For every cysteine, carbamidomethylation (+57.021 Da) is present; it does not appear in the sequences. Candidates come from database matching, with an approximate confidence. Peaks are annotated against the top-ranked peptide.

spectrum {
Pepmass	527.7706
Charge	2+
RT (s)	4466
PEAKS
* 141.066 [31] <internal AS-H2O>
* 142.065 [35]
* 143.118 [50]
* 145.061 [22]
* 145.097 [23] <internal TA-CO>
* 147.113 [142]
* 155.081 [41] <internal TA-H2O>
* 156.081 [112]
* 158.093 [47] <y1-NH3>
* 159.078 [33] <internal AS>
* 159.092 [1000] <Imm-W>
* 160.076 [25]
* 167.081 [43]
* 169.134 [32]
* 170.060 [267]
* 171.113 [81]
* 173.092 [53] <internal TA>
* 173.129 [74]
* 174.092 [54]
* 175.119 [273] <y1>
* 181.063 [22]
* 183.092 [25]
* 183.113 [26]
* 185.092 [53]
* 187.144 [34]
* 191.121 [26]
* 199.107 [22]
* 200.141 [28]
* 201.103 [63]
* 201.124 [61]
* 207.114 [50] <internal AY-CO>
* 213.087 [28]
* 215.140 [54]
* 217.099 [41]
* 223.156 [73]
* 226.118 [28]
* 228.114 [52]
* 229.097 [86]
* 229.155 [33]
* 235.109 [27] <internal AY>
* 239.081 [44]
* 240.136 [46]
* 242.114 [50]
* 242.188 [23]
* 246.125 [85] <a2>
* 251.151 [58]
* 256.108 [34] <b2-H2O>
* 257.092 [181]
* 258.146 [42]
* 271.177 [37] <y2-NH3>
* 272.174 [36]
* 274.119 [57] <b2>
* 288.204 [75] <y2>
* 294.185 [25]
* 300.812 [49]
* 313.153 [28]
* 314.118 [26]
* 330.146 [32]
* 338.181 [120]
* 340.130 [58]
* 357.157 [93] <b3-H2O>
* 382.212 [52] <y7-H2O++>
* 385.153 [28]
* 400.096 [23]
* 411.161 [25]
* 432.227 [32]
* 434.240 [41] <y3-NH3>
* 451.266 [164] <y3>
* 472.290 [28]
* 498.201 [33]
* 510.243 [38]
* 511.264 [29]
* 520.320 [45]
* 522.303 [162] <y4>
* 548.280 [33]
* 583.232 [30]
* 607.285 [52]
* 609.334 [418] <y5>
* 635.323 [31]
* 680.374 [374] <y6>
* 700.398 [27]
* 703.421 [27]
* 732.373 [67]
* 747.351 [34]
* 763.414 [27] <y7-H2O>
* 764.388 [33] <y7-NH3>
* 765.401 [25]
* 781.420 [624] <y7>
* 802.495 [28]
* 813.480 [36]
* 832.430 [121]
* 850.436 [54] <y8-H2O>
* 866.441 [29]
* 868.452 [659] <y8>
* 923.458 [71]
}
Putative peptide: WSTASAYLR
Confidence: 99%
Modifications: none
Molecular formula: C48H71N13O14
Calculated mass: 1053.5243 Da
Bonds covered: 8 of 8
Observed mass: 1053.527 Da

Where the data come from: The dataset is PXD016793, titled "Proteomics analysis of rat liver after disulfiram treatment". This sample is of Rattus norvegicus origin. The study asks how long-term dietary disulfiram changes the liver proteome in relation to its anti-obesity effects. Male Sprague-Dawley rats were fed standard diet alone or supplemented with a low or high dose of disulfiram for 12 weeks (8 per group). Livers were analysed by label-free proteomics. Sample details: strain: Sprague-Dawley; material: liver; treatment: none (standard diet alone); dose: 0 mg/kg body weight; medium: standard diet; time: 12 weeks. Enzyme used for proteolysis: trypsin. MS2 spectra: HCD, acquired on Q Exactive.